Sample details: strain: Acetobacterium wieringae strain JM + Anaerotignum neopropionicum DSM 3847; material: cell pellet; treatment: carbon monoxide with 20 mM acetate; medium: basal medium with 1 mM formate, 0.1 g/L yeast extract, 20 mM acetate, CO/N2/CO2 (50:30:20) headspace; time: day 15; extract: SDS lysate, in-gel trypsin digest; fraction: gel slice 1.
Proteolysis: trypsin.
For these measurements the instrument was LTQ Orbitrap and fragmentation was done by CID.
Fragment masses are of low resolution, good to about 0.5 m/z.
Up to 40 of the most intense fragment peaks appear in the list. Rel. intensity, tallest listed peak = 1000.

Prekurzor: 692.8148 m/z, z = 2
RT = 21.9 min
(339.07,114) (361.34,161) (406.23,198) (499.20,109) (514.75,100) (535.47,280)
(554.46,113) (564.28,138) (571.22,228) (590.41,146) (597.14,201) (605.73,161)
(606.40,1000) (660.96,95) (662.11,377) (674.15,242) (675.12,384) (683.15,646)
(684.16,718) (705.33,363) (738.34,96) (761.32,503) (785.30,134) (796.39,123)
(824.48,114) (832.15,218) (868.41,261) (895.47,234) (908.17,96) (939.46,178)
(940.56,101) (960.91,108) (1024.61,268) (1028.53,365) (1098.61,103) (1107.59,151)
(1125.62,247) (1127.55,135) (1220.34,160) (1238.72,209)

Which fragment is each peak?
406.23 y3, 535.47 y4, 606.40 y5, 705.33 y6, 868.41 y7, 1028.53 y8, 514.75 y8^2, 1127.55 y9, 564.28 y9^2, 1238.72 b10, 339.07 b3-18, 499.20 b4-18, 761.32 b6-18, 684.16 parent-18^2

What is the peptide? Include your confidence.
1. EQVC(cam)YVAEC(cam)VK, probability 0.99

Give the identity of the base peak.
The signal at m/z 606.40 is annotated y5: the last 5 residues (AECVK), charge 1+.

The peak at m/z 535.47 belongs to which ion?
Peak at m/z 535.47, assigned y4: the last 4 residues (ECVK), charge 1+.

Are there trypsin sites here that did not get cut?
No, none.